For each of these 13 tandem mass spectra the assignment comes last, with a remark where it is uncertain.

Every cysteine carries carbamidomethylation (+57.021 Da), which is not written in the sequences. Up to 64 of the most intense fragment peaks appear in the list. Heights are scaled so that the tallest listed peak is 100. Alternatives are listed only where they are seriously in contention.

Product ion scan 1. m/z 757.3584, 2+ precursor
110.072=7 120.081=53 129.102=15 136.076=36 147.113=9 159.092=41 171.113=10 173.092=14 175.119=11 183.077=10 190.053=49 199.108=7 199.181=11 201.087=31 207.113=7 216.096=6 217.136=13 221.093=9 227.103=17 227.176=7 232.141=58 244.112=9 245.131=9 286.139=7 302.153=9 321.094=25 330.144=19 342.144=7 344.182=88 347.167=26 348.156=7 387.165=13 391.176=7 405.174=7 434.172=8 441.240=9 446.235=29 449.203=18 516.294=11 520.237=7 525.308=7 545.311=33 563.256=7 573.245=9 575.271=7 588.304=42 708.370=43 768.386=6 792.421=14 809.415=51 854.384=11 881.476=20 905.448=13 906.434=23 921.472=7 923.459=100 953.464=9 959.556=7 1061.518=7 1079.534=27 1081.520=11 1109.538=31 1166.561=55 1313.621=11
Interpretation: EAFGWNTYVVDGR (prob. 99%)
Molecular formula: C69H96N18O21
Precursor mass error: +1.7 ppm
What each peak is: 175.119 y1 | 232.141 y2 | 347.167 y3 | 446.235 y4 | 708.370 y6 | 809.415 y7 | 923.459 y8 | 1109.538 y9 | 1166.561 y10 | 1313.621 y11 | 201.087 b2 | 348.156 b3 | 405.174 b4 | 905.448 y8-H2O | 906.434 y8-NH3 | 575.271 y10-NH3^2 | 183.077 b2-H2O | 330.144 b3-H2O | 387.165 b4-H2O | 573.245 b5-H2O | 173.092 a2 | 391.176 internal FGW | 120.081 immonium F | 136.076 immonium Y | 159.092 immonium W

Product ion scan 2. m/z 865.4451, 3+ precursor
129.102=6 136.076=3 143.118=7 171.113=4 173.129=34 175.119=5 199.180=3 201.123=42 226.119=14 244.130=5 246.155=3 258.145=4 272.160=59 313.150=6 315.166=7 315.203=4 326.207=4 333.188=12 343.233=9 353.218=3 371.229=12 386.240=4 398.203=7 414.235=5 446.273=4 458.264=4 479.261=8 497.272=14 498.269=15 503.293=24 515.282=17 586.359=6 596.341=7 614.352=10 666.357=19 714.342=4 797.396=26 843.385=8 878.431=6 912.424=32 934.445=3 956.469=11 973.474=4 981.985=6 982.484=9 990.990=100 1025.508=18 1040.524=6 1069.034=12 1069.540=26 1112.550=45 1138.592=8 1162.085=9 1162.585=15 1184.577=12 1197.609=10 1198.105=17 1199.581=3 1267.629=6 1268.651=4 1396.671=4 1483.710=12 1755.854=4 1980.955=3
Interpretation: SLAVSGVPQSGKSEELLDMYGISAR (prob. 99%)
Molecular formula: C111H184N30O39S
Precursor mass error: +3.0 ppm
What each peak is: 175.119 y1 | 246.155 y2 | 333.188 y3 | 446.273 y4 | 503.293 y5 | 666.357 y6 | 797.396 y7 | 912.424 y8 | 1025.508 y9 | 1138.592 y10 | 1267.629 y11 | 1396.671 y12 | 1483.710 y13 | 1755.854 y16 | 878.431 y16^2 | 1980.955 y18 | 990.990 y18^2 | 1040.524 y19^2 | 1069.034 y20^2 | 1112.550 y21^2 | 1162.085 y22^2 | 1197.609 y23^2 | 201.123 b2 | 272.160 b3 | 371.229 b4 | 458.264 b5 | 515.282 b6 | 614.352 b7 | 981.985 y18-H2O^2 | 982.484 y18-NH3^2 | 353.218 b4-H2O | 497.272 b6-H2O | 596.341 b7-H2O | 956.469 b19-NH3^2 | 173.129 a2 | 343.233 a4 | 586.359 a7 | 143.118 internal AV-CO | 171.113 internal AV | 226.119 internal PQ | 244.130 internal VSG | 258.145 internal AVS | 313.150 internal PQS | 315.166 internal AVSG | 498.269 internal PQSGK | 136.076 immonium Y | 1069.540 y20^2 M+1 | 1162.585 y22^2 M+1 | 1198.105 y23^2 M+1

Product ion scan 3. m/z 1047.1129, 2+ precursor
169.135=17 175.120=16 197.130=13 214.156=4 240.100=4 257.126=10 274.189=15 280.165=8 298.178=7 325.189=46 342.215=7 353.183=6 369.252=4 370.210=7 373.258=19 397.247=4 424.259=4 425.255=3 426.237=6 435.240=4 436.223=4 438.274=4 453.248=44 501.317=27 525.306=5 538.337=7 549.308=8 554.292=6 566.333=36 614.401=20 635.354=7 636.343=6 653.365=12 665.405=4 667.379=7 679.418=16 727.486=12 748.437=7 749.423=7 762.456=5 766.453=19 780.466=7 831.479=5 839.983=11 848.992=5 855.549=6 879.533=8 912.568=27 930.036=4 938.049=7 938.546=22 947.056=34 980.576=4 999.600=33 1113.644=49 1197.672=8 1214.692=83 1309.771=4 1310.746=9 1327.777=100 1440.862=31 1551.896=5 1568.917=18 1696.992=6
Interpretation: VTPVQQILTNSGQLLQVVR (prob. 99%)
Molecular formula: C92H161N27O28
Precursor mass error: +5.2 ppm
What each peak is: 175.120 y1 | 274.189 y2 | 373.258 y3 | 501.317 y4 | 614.401 y5 | 727.486 y6 | 855.549 y7 | 912.568 y8 | 999.600 y9 | 1113.644 y10 | 1214.692 y11 | 1327.777 y12 | 1440.862 y13 | 1568.917 y14 | 1696.992 y15 | 848.992 y15^2 | 947.056 y17^2 | 298.178 b3 | 397.247 b4 | 525.306 b5 | 653.365 b6 | 766.453 b7 | 879.533 b8 | 980.576 b9 | 1197.672 y11-NH3 | 1309.771 y12-H2O | 1310.746 y12-NH3 | 1551.896 y14-NH3 | 839.983 y15-H2O^2 | 938.049 y17-H2O^2 | 938.546 y17-NH3^2 | 280.165 b3-H2O | 635.354 b6-H2O | 636.343 b6-NH3 | 748.437 b7-H2O | 749.423 b7-NH3 | 369.252 a4 | 169.135 internal PV-CO | 197.130 internal PV | 257.126 internal QQ | 325.189 internal PVQ | 370.210 internal QQI | 426.237 internal TPVQ | 453.248 internal PVQQ | 566.333 internal PVQQI | 679.418 internal PVQQIL

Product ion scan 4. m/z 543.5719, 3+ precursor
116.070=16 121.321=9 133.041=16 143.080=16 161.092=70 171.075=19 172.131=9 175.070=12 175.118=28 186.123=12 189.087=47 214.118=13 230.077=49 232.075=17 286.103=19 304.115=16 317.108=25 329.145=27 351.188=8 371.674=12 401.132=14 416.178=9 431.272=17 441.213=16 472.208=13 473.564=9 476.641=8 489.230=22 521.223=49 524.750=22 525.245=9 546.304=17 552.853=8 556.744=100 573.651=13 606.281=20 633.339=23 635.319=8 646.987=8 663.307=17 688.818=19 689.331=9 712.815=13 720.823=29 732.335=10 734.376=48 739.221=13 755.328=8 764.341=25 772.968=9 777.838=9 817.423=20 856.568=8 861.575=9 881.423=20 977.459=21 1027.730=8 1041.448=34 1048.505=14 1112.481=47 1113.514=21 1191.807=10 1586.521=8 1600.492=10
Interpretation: TSDNVACM(ox)TSDQKR (prob. 99%)
Molecular formula: C61H105N21O27S2
Precursor mass error: +0.5 ppm
What each peak is: 175.118 y1 | 431.272 y3 | 546.304 y4 | 633.339 y5 | 734.376 y6 | 881.423 y7 | 441.213 y7^2 | 1041.448 y8 | 521.223 y8^2 | 1112.481 y9 | 556.744 y9^2 | 606.281 y10^2 | 663.307 y11^2 | 720.823 y12^2 | 764.341 y13^2 | 189.087 b2 | 304.115 b3 | 817.423 y7-CH4SO | 489.230 y8-CH4SO^2 | 524.750 y9-CH4SO^2 | 688.818 y12-CH4SO^2 | 732.335 y13-CH4SO^2 | 755.328 y13-H2O^2 | 171.075 b2-H2O | 286.103 b3-H2O | 401.132 b4-NH3 | 161.092 a2 | 186.123 internal NV-CO | 214.118 internal NV | 230.077 internal DN | 232.075 internal AC | 317.108 internal SDN | 329.145 internal DNV | 416.178 internal SDNV

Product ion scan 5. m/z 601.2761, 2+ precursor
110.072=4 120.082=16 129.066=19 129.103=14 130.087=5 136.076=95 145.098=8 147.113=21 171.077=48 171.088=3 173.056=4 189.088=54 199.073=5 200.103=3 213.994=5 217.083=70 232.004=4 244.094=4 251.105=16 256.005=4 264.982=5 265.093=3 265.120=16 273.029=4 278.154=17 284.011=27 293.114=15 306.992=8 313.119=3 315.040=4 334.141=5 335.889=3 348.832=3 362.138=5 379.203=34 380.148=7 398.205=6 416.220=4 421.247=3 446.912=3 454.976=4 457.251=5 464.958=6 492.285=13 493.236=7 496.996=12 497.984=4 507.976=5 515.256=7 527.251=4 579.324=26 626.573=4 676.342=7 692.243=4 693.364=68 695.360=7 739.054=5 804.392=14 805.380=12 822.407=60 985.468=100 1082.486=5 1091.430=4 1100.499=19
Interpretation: TDYENSLTMK (prob. 99%)
Molecular formula: C50H80N12O20S
Precursor mass error: +3.7 ppm
What each peak is: 147.113 y1 | 278.154 y2 | 379.203 y3 | 492.285 y4 | 579.324 y5 | 693.364 y6 | 822.407 y7 | 985.468 y8 | 493.236 y8^2 | 1100.499 y9 | 217.083 b2 | 380.148 b3 | 129.103 y1-H2O | 130.087 y1-NH3 | 676.342 y6-NH3 | 804.392 y7-H2O | 805.380 y7-NH3 | 1082.486 y9-H2O | 199.073 b2-H2O | 362.138 b3-H2O | 189.088 a2 | 244.094 internal EN | 265.120 internal YE-CO | 293.114 internal YE | 136.076 immonium Y

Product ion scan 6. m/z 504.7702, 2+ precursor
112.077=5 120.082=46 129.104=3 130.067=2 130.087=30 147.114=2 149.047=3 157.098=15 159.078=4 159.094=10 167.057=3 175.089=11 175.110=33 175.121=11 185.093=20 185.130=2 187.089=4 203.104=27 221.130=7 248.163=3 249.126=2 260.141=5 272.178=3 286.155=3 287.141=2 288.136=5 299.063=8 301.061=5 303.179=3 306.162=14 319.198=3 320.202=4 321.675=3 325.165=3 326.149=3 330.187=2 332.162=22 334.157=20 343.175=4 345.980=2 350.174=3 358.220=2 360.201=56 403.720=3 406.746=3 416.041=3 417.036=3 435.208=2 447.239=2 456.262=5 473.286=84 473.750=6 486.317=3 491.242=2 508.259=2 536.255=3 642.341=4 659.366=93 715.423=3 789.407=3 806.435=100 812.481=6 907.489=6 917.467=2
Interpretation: TTFWLGQR (prob. 99%)
Molecular formula: C47H69N13O12
Precursor mass error: +6.9 ppm
What each peak is: 175.121 y1 | 303.179 y2 | 360.201 y3 | 473.286 y4 | 659.366 y5 | 330.187 y5^2 | 806.435 y6 | 403.720 y6^2 | 907.489 y7 | 203.104 b2 | 350.174 b3 | 536.255 b4 | 286.155 y2-NH3 | 343.175 y3-NH3 | 456.262 y4-NH3 | 642.341 y5-NH3 | 321.675 y5-NH3^2 | 789.407 y6-NH3 | 185.093 b2-H2O | 332.162 b3-H2O | 175.110 a2 | 508.259 a4 | 221.130 internal TF-CO | 249.126 internal TF | 306.162 internal FW-CO | 334.157 internal FW | 435.208 internal TFW | 447.239 internal FWL | 120.082 immonium F | 159.094 immonium W

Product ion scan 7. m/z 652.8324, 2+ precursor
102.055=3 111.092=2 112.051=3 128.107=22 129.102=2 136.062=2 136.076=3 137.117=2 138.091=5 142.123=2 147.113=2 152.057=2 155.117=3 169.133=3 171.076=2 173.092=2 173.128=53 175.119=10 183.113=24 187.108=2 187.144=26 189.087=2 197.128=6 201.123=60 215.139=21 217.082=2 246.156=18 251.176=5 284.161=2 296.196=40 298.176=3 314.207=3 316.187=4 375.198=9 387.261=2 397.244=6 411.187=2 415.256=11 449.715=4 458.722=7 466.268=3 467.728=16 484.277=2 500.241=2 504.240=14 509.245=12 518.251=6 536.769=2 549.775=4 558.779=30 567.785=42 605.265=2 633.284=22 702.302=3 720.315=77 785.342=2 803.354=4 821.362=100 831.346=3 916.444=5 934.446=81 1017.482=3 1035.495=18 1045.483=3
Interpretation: (ac)-KVTLTSEEEAR (prob. 80%); or K(ac)VTLTSEEEAR (prob. 10%)
What each peak is (top candidate): 175.119 y1 | 246.156 y2 | 375.198 y3 | 504.240 y4 | 633.284 y5 | 720.315 y6 | 821.362 y7 | 411.187 y7^2 | 934.446 y8 | 467.728 y8^2 | 1035.495 y9 | 518.251 y9^2 | 567.785 y10^2 | 702.302 y6-H2O | 803.354 y7-H2O | 916.444 y8-H2O | 458.722 y8-H2O^2 | 1017.482 y9-H2O | 509.245 y9-H2O^2 | 558.779 y10-H2O^2 | 171.076 internal TS-H2O | 173.128 internal VT-CO | 183.113 internal VT-H2O | 187.144 internal TL-CO | 189.087 internal TS | 197.128 internal TL-H2O | 201.123 internal VT | 215.139 internal TL | 217.082 internal SE | 296.196 internal VTL-H2O | 298.176 internal TLT-H2O | 314.207 internal VTL | 316.187 internal TLT | 415.256 internal VTLT | 102.055 immonium E

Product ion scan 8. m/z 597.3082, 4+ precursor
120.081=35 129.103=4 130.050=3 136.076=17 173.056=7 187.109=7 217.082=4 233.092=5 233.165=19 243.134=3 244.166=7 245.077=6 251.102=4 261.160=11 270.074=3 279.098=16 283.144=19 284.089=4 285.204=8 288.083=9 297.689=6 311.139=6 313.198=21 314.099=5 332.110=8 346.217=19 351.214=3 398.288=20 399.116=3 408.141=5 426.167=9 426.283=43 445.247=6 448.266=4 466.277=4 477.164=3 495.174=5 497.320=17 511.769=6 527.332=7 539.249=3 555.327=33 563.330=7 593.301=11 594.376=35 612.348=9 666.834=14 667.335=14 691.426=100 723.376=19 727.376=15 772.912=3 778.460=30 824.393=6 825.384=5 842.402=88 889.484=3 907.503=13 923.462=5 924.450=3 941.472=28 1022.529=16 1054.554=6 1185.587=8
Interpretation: RGVLEGDDVLFYDESPPPRPK (prob. 99%)
Molecular formula: C107H164N28O34
Precursor mass error: +3.0 ppm
What each peak is: 244.166 y2 | 497.320 y4 | 594.376 y5 | 297.689 y5^2 | 691.426 y6 | 346.217 y6^2 | 778.460 y7 | 907.503 y8 | 1022.529 y9 | 511.769 y9^2 | 1185.587 y10 | 593.301 y10^2 | 666.834 y11^2 | 723.376 y12^2 | 772.912 y13^2 | 313.198 b3 | 426.283 b4 | 555.327 b5 | 612.348 b6 | 727.376 b7 | 842.402 b8 | 941.472 b9 | 1054.554 b10 | 129.103 y1-H2O | 889.484 y8-H2O | 445.247 y8-H2O^2 | 824.393 b8-H2O | 825.384 b8-NH3 | 923.462 b9-H2O | 924.450 b9-NH3 | 285.204 a3 | 398.288 a4 | 527.332 a5 | 173.056 internal GD | 217.082 internal ES | 233.165 internal LF-CO | 243.134 internal LE | 245.077 internal DE | 251.102 internal YD-CO | 261.160 internal LF | 279.098 internal YD | 283.144 internal FY-CO | 288.083 internal GDD | 311.139 internal FY | 314.099 internal DES-H2O | 332.110 internal DES | 351.214 internal PPR | 408.141 internal YDE | 426.167 internal FYD | 448.266 internal PPPR | 495.174 internal YDES | 539.249 internal LFYD | 120.081 immonium F | 136.076 immonium Y | 667.335 y11^2 M+1

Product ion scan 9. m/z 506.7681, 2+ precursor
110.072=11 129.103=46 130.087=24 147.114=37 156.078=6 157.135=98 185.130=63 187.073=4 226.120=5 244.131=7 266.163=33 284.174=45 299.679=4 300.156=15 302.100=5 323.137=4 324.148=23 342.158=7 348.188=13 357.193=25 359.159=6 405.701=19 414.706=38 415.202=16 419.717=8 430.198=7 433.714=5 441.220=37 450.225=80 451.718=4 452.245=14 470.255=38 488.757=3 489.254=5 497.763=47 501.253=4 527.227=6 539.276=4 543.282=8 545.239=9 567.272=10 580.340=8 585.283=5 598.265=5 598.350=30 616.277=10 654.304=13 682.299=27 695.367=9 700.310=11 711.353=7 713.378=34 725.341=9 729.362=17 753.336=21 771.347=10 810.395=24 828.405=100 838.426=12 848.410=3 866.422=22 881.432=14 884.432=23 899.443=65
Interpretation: LADDKWHK (prob. 99%)
Molecular formula: C46H69N13O13
Precursor mass error: +7.8 ppm
What each peak is: 147.114 y1 | 284.174 y2 | 470.255 y3 | 598.350 y4 | 299.679 y4^2 | 713.378 y5 | 357.193 y5^2 | 828.405 y6 | 414.706 y6^2 | 899.443 y7 | 450.225 y7^2 | 185.130 b2 | 300.156 b3 | 543.282 b5 | 729.362 b6 | 866.422 b7 | 433.714 b7^2 | 129.103 y1-H2O | 130.087 y1-NH3 | 266.163 y2-H2O | 452.245 y3-H2O | 580.340 y4-H2O | 695.367 y5-H2O | 348.188 y5-H2O^2 | 810.395 y6-H2O | 405.701 y6-H2O^2 | 881.432 y7-H2O | 441.220 y7-H2O^2 | 711.353 b6-H2O | 848.410 b7-H2O | 157.135 a2 | 838.426 a7 | 497.763 p-H2O^2 | 187.073 internal AD | 244.131 internal DK | 302.100 internal ADD | 324.148 internal WH | 359.159 internal DDK | 430.198 internal ADDK | 545.239 internal DDKW | 567.272 internal DKWH | 110.072 immonium H

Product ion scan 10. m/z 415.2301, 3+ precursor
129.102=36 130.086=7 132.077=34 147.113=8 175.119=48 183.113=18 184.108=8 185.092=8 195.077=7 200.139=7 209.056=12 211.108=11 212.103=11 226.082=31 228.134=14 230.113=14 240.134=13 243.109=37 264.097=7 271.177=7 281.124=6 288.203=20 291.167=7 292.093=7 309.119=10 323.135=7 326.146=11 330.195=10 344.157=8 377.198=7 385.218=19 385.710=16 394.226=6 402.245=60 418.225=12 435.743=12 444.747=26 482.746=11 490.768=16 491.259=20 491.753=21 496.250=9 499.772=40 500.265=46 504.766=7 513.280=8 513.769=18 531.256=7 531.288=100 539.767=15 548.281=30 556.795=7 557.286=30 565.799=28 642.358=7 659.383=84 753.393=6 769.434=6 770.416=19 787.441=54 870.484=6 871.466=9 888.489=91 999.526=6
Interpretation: INQTQKENLR (prob. 99%)
Molecular formula: C51H90N18O18
Precursor mass error: +0.3 ppm
What each peak is: 175.119 y1 | 288.203 y2 | 402.245 y3 | 531.288 y4 | 659.383 y5 | 330.195 y5^2 | 787.441 y6 | 394.226 y6^2 | 888.489 y7 | 444.747 y7^2 | 565.799 y9^2 | 228.134 b2 | 271.177 y2-NH3 | 385.218 y3-NH3 | 513.280 y4-H2O | 642.358 y5-NH3 | 769.434 y6-H2O | 770.416 y6-NH3 | 385.710 y6-NH3^2 | 870.484 y7-H2O | 871.466 y7-NH3 | 435.743 y7-H2O^2 | 999.526 y8-NH3 | 499.772 y8-H2O^2 | 500.265 y8-NH3^2 | 556.795 y9-H2O^2 | 557.286 y9-NH3^2 | 211.108 b2-NH3 | 200.139 a2 | 212.103 internal QT-H2O | 230.113 internal QT | 243.109 internal NQ | 326.146 internal NQT-H2O | 344.157 internal NQT

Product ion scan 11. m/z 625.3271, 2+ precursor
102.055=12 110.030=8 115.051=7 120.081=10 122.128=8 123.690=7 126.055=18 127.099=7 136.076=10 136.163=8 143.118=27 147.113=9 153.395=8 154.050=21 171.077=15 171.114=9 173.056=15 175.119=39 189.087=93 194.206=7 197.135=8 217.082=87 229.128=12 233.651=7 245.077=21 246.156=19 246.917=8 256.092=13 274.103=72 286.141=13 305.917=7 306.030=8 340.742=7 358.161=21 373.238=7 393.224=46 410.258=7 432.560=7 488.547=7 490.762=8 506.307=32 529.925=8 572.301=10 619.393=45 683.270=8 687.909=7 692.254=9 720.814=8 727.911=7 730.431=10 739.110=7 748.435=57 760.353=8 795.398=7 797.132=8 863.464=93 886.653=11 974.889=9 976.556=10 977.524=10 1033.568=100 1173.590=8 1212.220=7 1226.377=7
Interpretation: SEGLDELIFAR (prob. 99%)
Molecular formula: C55H88N14O19
Precursor mass error: +3.7 ppm
What each peak is: 175.119 y1 | 246.156 y2 | 393.224 y3 | 506.307 y4 | 619.393 y5 | 748.435 y6 | 863.464 y7 | 1033.568 y9 | 217.082 b2 | 274.103 b3 | 229.128 y2-NH3 | 730.431 y6-H2O | 256.092 b3-H2O | 189.087 a2 | 143.118 internal GL-CO | 171.114 internal GL | 245.077 internal DE | 286.141 internal GLD | 358.161 internal LDE | 102.055 immonium E | 120.081 immonium F

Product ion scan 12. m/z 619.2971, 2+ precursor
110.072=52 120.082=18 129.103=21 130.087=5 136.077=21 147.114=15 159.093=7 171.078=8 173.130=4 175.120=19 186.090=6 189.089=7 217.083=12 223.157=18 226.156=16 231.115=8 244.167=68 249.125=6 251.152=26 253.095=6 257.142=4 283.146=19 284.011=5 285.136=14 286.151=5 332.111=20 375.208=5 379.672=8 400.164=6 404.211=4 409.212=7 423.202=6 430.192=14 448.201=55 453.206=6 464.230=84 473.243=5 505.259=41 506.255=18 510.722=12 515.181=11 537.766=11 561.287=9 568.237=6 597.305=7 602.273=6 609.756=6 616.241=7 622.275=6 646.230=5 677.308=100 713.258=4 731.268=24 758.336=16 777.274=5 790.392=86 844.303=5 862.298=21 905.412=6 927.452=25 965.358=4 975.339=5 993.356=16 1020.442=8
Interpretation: YFHLGDAMQR (prob. 99%)
Molecular formula: C55H80N16O15S
Precursor mass error: +7.0 ppm
What each peak is: 175.120 y1 | 505.259 y4 | 677.308 y6 | 790.392 y7 | 927.452 y8 | 464.230 y8^2 | 537.766 y9^2 | 448.201 b3 | 561.287 b4 | 286.151 y2-NH3 | 602.273 y5-H2O | 430.192 b3-H2O | 283.146 a2 | 223.157 internal HL-CO | 251.152 internal HL | 257.142 internal FH-CO | 285.136 internal FH | 423.202 internal HLGD | 110.072 immonium H | 120.082 immonium F | 136.077 immonium Y

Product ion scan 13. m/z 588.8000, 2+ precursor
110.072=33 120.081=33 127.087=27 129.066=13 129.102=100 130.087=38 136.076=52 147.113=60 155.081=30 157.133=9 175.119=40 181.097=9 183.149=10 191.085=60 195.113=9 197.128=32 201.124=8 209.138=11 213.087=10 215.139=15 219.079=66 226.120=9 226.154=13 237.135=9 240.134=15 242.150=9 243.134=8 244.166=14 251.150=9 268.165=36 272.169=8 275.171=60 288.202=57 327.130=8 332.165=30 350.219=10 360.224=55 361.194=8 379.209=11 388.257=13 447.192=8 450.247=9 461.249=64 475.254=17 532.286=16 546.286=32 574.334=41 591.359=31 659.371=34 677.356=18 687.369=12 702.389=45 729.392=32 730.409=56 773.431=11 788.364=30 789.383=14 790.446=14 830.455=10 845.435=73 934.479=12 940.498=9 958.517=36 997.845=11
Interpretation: M(ox)ALDALADGGVK (prob. 99%)
Molecular formula: C49H85N13O18S
Precursor mass error: -0.2 ppm
What each peak is: 147.113 y1 | 360.224 y4 | 475.254 y5 | 546.286 y6 | 659.371 y7 | 730.409 y8 | 845.435 y9 | 958.517 y10 | 219.079 b2 | 332.165 b3 | 447.192 b4 | 129.102 y1-H2O | 130.087 y1-NH3 | 940.498 y10-H2O | 155.081 b2-CH4SO | 268.165 b3-CH4SO | 191.085 a2

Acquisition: Origin (species): Homo sapiens. Precursor fragmentation: HCD.